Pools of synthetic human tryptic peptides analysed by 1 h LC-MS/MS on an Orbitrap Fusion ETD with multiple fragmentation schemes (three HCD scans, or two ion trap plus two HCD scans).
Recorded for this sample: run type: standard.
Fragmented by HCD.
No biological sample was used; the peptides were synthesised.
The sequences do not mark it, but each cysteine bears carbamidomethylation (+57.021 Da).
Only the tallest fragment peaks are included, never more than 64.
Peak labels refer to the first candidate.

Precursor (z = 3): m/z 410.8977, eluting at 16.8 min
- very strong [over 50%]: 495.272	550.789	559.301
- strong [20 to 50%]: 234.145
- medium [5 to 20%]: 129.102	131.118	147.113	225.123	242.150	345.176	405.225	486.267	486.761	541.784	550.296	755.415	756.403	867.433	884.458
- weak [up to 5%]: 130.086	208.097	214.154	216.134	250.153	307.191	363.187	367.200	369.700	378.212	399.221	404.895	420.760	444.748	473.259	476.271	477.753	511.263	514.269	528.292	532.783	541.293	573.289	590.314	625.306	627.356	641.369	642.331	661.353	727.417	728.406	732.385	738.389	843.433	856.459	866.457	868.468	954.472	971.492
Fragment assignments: y1-H2O at 129.102; y1-NH3 at 130.086; y1 at 147.113; a2 at 214.154; y2-H2O at 216.134; b2-NH3 at 225.123; y2 at 234.145; b2 at 242.150; b4 2+ at 250.153; y3-H2O at 345.176; y3 at 363.187; b7-NH3 2+ at 369.700; b7 2+ at 378.212; precursor-H2O 3+ at 404.895; precursor-NH3 3+ at 405.225; y8 2+ at 444.748; y4 at 476.271; y9-H2O 2+ at 486.267; y9-NH3 2+ at 486.761; y9 2+ at 495.272; y10-H2O 2+ at 550.296; y10-NH3 2+ at 550.789; y10 2+ at 559.301; y5-NH3 at 573.289; y5 at 590.314; b6 at 641.369; y6 at 661.353; a7 at 727.417; y7 at 732.385; b7-NH3 at 738.389; b7 at 755.415
Sequence: LQTRAANLESK, probability 99%
Chemical formula: C51H91N17O18
Monoisotopic mass: 1229.6728 Da
Mass error: -1.2 ppm
Measured neutral mass: 1229.671 Da
Residues the ladder does not order: none